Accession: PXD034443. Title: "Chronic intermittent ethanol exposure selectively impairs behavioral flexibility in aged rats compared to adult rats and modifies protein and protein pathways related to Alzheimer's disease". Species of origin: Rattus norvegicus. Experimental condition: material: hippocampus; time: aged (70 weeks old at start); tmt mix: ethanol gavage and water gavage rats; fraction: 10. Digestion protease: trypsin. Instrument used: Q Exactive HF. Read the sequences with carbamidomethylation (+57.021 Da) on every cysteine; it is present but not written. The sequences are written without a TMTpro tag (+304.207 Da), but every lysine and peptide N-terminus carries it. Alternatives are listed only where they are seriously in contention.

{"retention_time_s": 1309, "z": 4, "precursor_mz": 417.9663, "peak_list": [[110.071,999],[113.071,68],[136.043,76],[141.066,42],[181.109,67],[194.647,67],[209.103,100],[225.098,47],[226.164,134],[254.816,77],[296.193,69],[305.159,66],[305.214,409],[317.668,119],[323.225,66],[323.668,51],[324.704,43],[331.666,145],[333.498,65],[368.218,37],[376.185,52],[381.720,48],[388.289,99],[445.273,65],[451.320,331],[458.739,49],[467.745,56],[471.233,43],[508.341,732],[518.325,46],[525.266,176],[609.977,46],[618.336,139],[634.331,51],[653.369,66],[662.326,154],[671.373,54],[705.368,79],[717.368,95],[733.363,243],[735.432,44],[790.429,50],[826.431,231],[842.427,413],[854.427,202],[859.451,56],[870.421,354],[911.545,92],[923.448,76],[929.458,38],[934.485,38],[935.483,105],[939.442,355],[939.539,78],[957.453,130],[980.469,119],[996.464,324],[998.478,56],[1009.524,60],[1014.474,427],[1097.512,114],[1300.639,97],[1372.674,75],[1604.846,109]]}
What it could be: {"M[Oxidation]GHAHSGM[Dioxidation]GK": 0.80, "MGH[Oxidation]AHSGM[Dioxidation]GK": 0.10}
Localization is not certain.
Species: Rattus norvegicus
Assigned peaks for the leading candidate: 110.071 is immonium H | 226.164 is y1²⁺ | 305.214 is intact tag | 323.668 is b3²⁺ | 333.498 is b7³⁺ | 445.273 is b2-CH4SO | 451.320 is y1 | 467.745 is y6-H2O²⁺ | 471.233 is b6²⁺ | 508.341 is y2 | 618.336 is a3 | 653.369 is b4-CH4SO | 671.373 is y3 | 717.368 is b4 | 790.429 is b5-CH4SO | 826.431 is a5 | 854.427 is b5 | 923.448 is b6-H2O | 934.485 is b7-CH4SO | 980.469 is b7-H2O | 998.478 is b7 | 1097.512 is b8-CH4SO